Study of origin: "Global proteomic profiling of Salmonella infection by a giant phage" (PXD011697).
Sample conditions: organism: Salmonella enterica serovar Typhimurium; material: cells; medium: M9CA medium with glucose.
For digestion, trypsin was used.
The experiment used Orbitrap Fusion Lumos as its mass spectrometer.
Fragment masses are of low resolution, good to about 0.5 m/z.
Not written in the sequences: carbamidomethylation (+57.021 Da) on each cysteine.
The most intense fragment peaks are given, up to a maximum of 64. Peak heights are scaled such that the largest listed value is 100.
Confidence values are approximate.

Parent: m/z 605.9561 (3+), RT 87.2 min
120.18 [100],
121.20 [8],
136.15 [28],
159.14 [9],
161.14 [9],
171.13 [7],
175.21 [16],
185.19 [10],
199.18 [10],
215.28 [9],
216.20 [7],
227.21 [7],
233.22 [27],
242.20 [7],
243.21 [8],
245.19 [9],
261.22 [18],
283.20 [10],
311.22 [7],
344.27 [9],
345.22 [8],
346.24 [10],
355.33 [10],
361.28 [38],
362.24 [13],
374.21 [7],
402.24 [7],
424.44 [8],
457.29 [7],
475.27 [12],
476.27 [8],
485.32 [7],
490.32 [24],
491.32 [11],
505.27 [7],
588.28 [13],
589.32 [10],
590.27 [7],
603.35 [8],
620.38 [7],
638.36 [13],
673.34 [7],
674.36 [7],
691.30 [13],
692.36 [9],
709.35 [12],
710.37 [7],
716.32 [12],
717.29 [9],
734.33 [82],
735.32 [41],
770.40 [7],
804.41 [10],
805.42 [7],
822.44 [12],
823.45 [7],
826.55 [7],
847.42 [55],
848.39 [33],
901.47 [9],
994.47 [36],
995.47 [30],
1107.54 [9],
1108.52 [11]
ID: TSASQYALFLEDEWR
Posterior probability: 50%
Also possible: TSASQYALFIEDEWR, 50%
These differ only by I and L, which have the same mass.
Peak labels, taking the likeliest candidate: 120.18 imm F; 136.15 imm Y; 159.14 imm W; 161.14 a2+; 171.13 b2-H2O+; 175.21 y1+; 242.20 b3-H2O+; 344.27 y2-NH3+; 346.24 b7-H2O++; 355.33 b7++; 361.28 y2+; 362.24 y2+ isotope; 424.44 y6++; 457.29 b5-H2O+; 475.27 b5+; 485.32 b9++; 490.32 y3+; 588.28 y4-NH3+; 620.38 b6-H2O+; 638.36 b6+; 691.30 b7-H2O+; 709.35 b7+; 710.37 b7+ isotope; 716.32 y5-H2O+; 734.33 y5+; 735.32 y5+ isotope; 804.41 b8-H2O+; 822.44 b8+; 823.45 b8+ isotope; 847.42 y6+; 848.39 y6+ isotope; 994.47 y7+; 1107.54 y8+